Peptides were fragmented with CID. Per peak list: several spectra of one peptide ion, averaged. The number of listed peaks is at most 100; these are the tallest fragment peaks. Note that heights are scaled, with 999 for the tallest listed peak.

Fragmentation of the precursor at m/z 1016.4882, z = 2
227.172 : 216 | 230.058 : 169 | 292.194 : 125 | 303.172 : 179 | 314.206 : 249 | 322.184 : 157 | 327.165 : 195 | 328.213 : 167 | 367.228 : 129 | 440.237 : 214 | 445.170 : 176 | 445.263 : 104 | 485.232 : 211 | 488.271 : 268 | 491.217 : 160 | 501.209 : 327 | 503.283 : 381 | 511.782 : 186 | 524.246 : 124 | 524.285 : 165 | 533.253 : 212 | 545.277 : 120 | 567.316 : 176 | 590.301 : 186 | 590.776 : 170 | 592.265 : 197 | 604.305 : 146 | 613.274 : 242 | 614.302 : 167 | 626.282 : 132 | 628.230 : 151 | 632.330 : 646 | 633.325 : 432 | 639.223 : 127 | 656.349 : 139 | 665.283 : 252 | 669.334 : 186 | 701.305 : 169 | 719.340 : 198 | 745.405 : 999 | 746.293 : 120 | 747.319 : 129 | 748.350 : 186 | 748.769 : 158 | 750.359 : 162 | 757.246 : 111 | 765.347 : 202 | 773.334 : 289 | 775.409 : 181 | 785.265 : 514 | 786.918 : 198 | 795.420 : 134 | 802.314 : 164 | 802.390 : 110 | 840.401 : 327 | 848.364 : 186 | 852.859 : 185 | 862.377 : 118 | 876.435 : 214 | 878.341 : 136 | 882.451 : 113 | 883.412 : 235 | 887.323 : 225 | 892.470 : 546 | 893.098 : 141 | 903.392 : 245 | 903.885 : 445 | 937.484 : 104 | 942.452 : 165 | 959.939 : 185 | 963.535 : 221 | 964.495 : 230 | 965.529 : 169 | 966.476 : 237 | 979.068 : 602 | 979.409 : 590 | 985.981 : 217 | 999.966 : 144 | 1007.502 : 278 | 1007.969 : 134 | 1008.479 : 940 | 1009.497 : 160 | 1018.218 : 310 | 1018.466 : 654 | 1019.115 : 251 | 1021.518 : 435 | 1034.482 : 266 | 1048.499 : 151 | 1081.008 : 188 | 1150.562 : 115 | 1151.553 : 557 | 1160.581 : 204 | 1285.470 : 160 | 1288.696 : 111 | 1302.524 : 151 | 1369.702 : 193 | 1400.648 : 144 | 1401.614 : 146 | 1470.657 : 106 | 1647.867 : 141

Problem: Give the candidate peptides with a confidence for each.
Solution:
1. LLTGC[Carbamidomethyl]SSYEEFLELSQR (99%)

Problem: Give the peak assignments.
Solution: b2 = 227.172, y2 = 303.172, b3 = 328.213, b4-H2O = 367.228, y4 = 503.283, b5 = 545.277, b6-H2O = 614.302, y5 = 632.330, y5 isotope = 633.325, b7-H2O = 701.305, b7 = 719.340, y6 = 745.405, y14^2+ = 852.859, y7 = 892.470, y15^2+ = 903.392, y15^2+ isotope = 903.885, y16^2+ = 959.939, precursor-H2O^2+ = 1007.502, precursor-NH3^2+ = 1007.969, y8 = 1021.518, y9 = 1150.562, b12 = 1400.648, y12-NH3 = 1470.657